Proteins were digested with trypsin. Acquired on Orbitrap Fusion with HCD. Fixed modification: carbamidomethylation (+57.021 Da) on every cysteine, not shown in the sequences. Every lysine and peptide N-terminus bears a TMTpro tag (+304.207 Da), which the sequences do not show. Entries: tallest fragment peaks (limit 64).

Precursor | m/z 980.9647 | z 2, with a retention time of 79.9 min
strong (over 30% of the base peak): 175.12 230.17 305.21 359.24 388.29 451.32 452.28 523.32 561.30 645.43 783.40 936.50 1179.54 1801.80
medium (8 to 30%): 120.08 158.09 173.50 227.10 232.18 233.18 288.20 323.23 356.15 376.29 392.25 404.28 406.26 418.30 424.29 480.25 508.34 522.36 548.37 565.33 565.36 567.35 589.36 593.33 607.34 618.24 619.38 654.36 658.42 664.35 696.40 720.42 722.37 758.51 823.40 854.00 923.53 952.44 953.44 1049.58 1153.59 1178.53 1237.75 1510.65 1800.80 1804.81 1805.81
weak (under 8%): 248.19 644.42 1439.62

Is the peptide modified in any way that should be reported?
Negative.

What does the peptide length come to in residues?
Length: 14 residues.

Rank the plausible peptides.
FAMEPEEFDSDALR [0.99]

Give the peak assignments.
120.08 -> immonium F; 158.09 -> y1-NH3; 175.12 -> y1; 288.20 -> y2; 305.21 -> whole tag; 356.15 -> EPE internal; 359.24 -> y3; 424.29 -> a1; 452.28 -> b1; 523.32 -> b2; 561.30 -> y5; 618.24 -> PEEFD internal; 654.36 -> b3; 783.40 -> b4; 823.40 -> y7; 952.44 -> y8; 953.44 -> y8 M+1; 1178.53 -> y10
Further peaks fit a co-eluting peptide: TEEGLGFNIMGGK/2 at m/z 981.04, with 451.32 -> y1; 508.34 -> y2; 565.36 -> y3; 664.35 -> b3; 696.40 -> y4; 923.53 -> y6